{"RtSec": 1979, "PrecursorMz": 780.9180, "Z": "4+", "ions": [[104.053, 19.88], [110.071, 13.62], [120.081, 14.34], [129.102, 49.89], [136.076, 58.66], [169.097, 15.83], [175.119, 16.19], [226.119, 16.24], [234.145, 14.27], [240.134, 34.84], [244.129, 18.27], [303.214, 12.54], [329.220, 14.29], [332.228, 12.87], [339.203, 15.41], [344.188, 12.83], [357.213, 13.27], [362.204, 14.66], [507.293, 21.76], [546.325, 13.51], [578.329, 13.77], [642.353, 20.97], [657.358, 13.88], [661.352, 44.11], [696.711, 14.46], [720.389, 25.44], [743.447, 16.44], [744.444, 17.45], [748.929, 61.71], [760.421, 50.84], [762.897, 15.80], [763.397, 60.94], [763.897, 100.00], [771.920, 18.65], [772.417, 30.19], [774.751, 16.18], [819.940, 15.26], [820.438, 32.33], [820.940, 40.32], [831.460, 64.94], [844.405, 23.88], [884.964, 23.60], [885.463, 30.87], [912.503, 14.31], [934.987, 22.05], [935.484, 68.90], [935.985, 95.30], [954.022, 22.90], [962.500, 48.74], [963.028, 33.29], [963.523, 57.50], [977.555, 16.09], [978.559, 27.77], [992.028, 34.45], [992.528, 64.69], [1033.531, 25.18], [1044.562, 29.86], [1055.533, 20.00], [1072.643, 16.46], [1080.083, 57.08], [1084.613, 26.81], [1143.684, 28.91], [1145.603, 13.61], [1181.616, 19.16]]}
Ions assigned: y3 +GKK = 332.228; y5 +VD = 546.325; y6 +D = 661.352; y7 +V = 760.421; y8 +A = 831.460; y9 +M = 962.500; y10 +A = 1033.531; b6 = 642.353; b16++ = 912.503; b17++ +T = 963.028; b18++ +Y = 1044.562; b18+++ = 696.711; b19++ +A = 1080.083; b19+++ = 720.389; b20++ +M = 1145.603; y1-H2O = 129.102; b17-H2O++ = 954.022; internal SLK = 329.220; imm(M) = 104.053; imm(F) = 120.081; imm(Y) = 136.076; b17++ M+1 = 963.523
Candidate sequences:
* SPESLKEFLKNRPSPLTYAMAVDVDGKK (90%)
Mods: none
Molecular formula: C139H226N36O43S
Theoretical neutral mass: 3119.6325 Da
Share of listed intensity explained: 37%
Bond coverage: 10 of 27
Protein: Redoxin domain protein (Amuc_0260, B2UMF4)
Residues: 113-140
Species: Akkermansia muciniphila
Apparently also in the isolation window: VGSILTELPDSFTPHPTLEKR, 3+, precursor 779.76. Ions: y1 = 175.119; b3 = 244.129; y2 = 303.214; b4 = 357.213; y6 = 743.447; y8 = 977.555

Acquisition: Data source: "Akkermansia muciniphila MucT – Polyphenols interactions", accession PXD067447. The sample originates from Akkermansia muciniphila ATCC BAA-835. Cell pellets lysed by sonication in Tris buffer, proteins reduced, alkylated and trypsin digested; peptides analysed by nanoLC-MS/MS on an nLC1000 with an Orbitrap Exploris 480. Sample details: strain: MucT (ATCC BAA-835); material: cells; medium: basal medium; treatment: vehicle control; time: 21 h. The proteins had been digested by trypsin. The peptide ions were fragmented by HCD; the mass spectrometer was Orbitrap Exploris 480.